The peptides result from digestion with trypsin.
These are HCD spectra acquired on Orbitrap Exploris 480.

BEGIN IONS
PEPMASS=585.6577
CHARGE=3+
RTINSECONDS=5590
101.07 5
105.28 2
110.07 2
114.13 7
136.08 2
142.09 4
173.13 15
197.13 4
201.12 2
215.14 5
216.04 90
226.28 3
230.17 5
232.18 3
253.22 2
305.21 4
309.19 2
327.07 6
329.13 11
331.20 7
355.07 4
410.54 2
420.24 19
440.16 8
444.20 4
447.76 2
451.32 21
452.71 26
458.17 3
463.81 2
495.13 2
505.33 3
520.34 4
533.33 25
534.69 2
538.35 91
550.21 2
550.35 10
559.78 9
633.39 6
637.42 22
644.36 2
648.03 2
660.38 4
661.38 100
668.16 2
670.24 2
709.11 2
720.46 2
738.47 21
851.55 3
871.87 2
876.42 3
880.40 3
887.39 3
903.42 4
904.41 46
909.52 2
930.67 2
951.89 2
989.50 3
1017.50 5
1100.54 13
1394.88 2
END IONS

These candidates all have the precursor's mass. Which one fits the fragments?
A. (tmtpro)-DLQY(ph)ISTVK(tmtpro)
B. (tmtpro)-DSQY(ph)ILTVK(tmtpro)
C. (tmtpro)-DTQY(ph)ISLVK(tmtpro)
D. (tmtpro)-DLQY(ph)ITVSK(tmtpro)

Selected: D, (tmtpro)-DLQY(ph)ITVSK(tmtpro).

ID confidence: 0.99
Interpreted peaks:
- 451.32: y1
- 538.35: y2
- 637.42: y3
- 738.47: y4
- 851.55: y5
- 420.24: b1
- 533.33: b2
- 661.38: b3
- 904.41: b4
- 1017.50: b5
- 520.34: y2-H2O
- 720.46: y4-H2O
- 644.36: b3-NH3
- 887.39: b4-NH3
- 1100.54: b6-H2O
- 505.33: a2
- 633.39: a3
- 876.42: a4
- 989.50: a5
- 173.13: internal-TV-CO
- 197.13: internal-IT-H2O
- 201.12: internal-TV
- 215.14: internal-IT
- 440.16: internal-Y(ph)IT-H2O
- 458.17: internal-Y(ph)IT
- 101.07: imm. Q
- 136.08: imm. Y
- 216.04: imm. Y(ph)
- 305.21: intact tag